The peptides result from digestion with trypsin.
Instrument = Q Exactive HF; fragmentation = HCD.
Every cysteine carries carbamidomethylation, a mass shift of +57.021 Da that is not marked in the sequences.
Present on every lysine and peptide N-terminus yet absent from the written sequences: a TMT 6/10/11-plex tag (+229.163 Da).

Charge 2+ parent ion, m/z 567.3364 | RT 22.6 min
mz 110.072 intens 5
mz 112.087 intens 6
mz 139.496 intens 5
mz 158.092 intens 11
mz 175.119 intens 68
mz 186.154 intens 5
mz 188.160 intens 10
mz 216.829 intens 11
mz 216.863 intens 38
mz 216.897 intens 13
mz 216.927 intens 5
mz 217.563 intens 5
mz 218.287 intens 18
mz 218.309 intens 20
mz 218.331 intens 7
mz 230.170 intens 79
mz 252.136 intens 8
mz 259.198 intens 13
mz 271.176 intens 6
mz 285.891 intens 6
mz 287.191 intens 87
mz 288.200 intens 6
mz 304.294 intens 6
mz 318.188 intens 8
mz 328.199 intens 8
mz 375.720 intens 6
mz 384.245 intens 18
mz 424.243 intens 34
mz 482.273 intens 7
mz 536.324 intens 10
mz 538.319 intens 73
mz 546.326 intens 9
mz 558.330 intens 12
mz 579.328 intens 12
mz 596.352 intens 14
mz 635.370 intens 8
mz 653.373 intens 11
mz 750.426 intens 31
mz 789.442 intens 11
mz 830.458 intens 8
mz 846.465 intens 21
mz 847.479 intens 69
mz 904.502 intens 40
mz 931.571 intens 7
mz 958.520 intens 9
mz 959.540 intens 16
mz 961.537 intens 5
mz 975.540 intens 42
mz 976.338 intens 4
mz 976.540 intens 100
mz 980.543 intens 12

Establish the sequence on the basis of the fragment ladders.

The precursor at m/z 567.3364 with charge 2+ has a neutral mass of 1132.658 Da.

The y-ion series, read from the C-terminus, with a start of 19.018 (water plus a proton):
y1 175.119: +156.101 = R
y2 288.200: +113.081 = L/I
y(n) 596.352: +308.152 = residues left unassigned
y(n) 653.373: +57.021 = G
y(n) 750.426: +97.053 = P
y(n) 847.479: +97.053 = P
Delta (MH+ - last y): 286.19 = G with the terminal +229.16

Reading the b ions from the N-terminus, with a proton (1.007) as the start:
b1 287.191: +286.184 = G with the terminal +229.16
b2 384.245: +97.054 = P
b4 538.319: +154.074 = a gap that fits G + P (order open)
b5 635.370: +97.051 = P
b7 789.442: +154.072 = a gap that fits G + P (order open)
b8 846.465: +57.023 = G
The gap from the last b ion to the whole peptide (MH+, less water) is 269.19, which corresponds to a gap that fits L/I + R (order open)

What the steps support is GPPGP[154.072 Da]GLR; they leave the rest open. I and L are not distinguished.

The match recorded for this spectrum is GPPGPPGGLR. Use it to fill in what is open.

Gap 154.072 -> PG (154.074)
Total: 1132.656 Da calculated, 1132.658 Da from the precursor.

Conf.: 0.99
Marked peaks:
112.087 immonium R-NH3
158.092 y1-NH3
175.119 y1
230.170 whole tag
252.136 internal PPG
259.198 a1
271.176 y2-NH3
287.191 b1
288.200 y2
328.199 y3-NH3
375.720 y8²⁺
384.245 b2
424.243 y9²⁺
482.273 y5-NH3
538.319 b4
558.330 precursor-H2O²⁺
579.328 y6-NH3
596.352 y6
635.370 b5
653.373 y7
750.426 y8
789.442 b7
830.458 y9-NH3
846.465 b8
847.479 y9